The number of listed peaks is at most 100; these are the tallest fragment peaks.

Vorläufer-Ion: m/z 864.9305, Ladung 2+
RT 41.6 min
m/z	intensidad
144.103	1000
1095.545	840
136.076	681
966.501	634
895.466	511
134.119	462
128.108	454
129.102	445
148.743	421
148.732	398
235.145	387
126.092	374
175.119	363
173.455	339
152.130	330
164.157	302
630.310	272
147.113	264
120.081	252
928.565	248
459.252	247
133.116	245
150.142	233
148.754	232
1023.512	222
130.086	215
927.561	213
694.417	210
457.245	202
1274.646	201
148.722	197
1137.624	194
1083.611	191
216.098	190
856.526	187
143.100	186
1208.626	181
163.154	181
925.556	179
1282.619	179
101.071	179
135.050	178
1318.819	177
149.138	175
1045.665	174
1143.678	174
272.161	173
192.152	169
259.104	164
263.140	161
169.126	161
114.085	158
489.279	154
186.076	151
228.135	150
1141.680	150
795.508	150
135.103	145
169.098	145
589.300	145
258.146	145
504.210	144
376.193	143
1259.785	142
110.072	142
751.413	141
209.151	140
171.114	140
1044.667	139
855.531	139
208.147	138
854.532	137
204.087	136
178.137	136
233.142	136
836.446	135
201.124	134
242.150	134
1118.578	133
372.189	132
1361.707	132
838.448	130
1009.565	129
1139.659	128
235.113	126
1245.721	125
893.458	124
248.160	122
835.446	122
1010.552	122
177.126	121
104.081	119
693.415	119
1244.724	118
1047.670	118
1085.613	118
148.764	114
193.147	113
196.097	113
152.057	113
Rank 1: VYSGNIEAGSYVLNSR
Confidence: near certain
Alternative assignments: none found
Molecular formula: C75H117N21O26; Calculated monoisotopic mass: 1727.8479 Da; Precursor error: -0.8 ppm; Explained intensity: 23%; Bonds covered: 10 of 15
Explained peaks: [(175.119, "y1"), (376.193, "y3"), (489.279, "y4"), (751.413, "y6"), (838.448, "y7"), (895.466, "y8"), (966.501, "y9"), (1095.545, "y10"), (1208.626, "y11"), (263.140, "b2"), (504.210, "b5-NH3"), (235.145, "a2"), (216.098, "internal-AGS"), (259.104, "internal-SGN"), (372.189, "internal-SGNI"), (136.076, "Imm-Y")]

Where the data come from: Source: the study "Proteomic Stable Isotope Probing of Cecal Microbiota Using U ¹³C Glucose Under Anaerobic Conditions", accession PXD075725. Experimental condition: organism: mouse cecal microbiota; treatment: 100% U-13C glucose labelling; medium: deoxygenated M9 medium with 0.3 g/L sodium thioglycolate; setting: anaerobic incubation. The protease here was trypsin. Tandem mass spectra were obtained on Orbitrap Fusion Lumos by means of HCD fragmentation.